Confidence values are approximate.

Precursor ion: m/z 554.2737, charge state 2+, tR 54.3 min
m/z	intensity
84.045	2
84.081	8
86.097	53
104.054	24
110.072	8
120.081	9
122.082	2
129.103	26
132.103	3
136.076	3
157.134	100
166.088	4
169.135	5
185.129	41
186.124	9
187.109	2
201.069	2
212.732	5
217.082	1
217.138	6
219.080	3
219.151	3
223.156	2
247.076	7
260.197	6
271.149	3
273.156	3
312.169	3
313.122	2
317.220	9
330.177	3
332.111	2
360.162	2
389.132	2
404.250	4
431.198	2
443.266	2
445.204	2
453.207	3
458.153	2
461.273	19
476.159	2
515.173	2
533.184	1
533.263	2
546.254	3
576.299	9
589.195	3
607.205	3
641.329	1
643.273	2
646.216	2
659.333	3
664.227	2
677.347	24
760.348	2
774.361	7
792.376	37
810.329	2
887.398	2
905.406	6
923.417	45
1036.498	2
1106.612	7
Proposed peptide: ALMDTDGSGKL (prob. 99%)
Bond coverage: 10 of 10 | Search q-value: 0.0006 | Source protein: Calpain-3 (CAPN3, P20807) | Organism: Homo sapiens
Ion assignments: 132.10 [y(1)]; 260.20 [y(2)]; 317.22 [y(3)]; 404.25 [y(4)]; 461.27 [y(5)]; 576.30 [y(6)]; 677.35 [y(7)]; 792.38 [y(8)]; 923.42 [y(9)]; 1036.50 [y(10)]; 185.13 [b(2)]; 431.20 [b(4)]; 443.27 [y(5)-H2O]; 659.33 [y(7)-H2O]; 774.36 [y(8)-H2O]; 905.41 [y(9)-H2O]; 453.21 [y(9)-H2O++]; 157.13 [a(2)]; 186.12 [internal-GK]; 217.08 [internal-DT]; 219.08 [internal-MD-CO]; 247.08 [internal-MD]; 273.16 [internal-SGK]; 330.18 [internal-GSGK]; 332.11 [internal-DTD]; 360.16 [internal-LMD]; 389.13 [internal-DTDG]; 84.08 [K-NH3 immonium]; 86.10 [L/I immonium]; 104.05 [M immonium]

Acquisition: Sampled organism(s): Homo sapiens. Recorded for this sample: extract: MHC class I immunoprecipitated peptides. Was there a digestion step? No, the peptides were measured without protease treatment. The spectra were recorded on orbitrap.